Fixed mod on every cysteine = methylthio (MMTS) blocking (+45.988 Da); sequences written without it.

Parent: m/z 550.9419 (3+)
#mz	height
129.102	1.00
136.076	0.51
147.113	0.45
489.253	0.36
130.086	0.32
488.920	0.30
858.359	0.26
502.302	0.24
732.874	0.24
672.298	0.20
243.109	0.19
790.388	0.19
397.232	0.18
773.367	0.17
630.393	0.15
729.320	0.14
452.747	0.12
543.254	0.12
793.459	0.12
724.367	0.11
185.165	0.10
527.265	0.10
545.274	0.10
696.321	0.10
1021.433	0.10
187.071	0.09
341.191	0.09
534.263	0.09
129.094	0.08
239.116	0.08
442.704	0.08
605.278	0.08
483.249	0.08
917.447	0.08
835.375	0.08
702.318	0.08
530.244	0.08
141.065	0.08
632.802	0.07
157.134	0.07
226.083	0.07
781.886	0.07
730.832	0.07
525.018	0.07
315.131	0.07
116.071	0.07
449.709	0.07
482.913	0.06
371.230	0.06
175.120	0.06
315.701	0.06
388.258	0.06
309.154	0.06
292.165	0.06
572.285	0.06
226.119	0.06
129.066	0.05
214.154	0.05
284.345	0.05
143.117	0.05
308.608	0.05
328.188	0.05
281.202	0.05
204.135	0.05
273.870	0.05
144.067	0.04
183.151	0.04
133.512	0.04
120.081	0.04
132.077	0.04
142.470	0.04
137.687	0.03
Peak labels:
129.102 → y(1)-H2O
130.086 → y(1)-NH3
136.076 → imm. Y
147.113 → y(1)
187.071 → b(2)
243.109 → internal NQ
292.165 → internal YK
315.131 → b(3)
315.701 → y(5)++
371.230 → y(3)-NH3
388.258 → y(3)
397.232 → y(6)++
452.747 → y(7)-H2O++
488.920 → y(11)+++
489.253 → y(11)+++ M+1
502.302 → y(4)
527.265 → y(12)+++
543.254 → internal QREE
545.274 → p-NH3+++
630.393 → y(5)
696.321 → b(11)++
724.367 → y(11)-NH3++
729.320 → b(6)
732.874 → y(11)++
781.886 → y(12)-NH3++
790.388 → y(12)++
793.459 → y(6)
858.359 → b(7)
1021.433 → b(8)
Proposed peptide: AN[+0.9840]QREEEYKNQIK (confidence 0.99)
Calculated monoisotopic mass: 1649.8009 Da
Matched intensity: 67%
From protein: Eukaryotic translation initiation factor 5B isoform X1 (LOC103506877, A0A3Q0IMY8)
Organism: Diaphorina citri
Order not fixed by the main ion series: R4-E6

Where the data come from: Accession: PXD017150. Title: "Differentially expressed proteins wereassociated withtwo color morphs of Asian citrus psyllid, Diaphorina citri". The biological source of the sample is Diaphorina citri. Digestion: trypsin. The measurements were made on Q Exactive.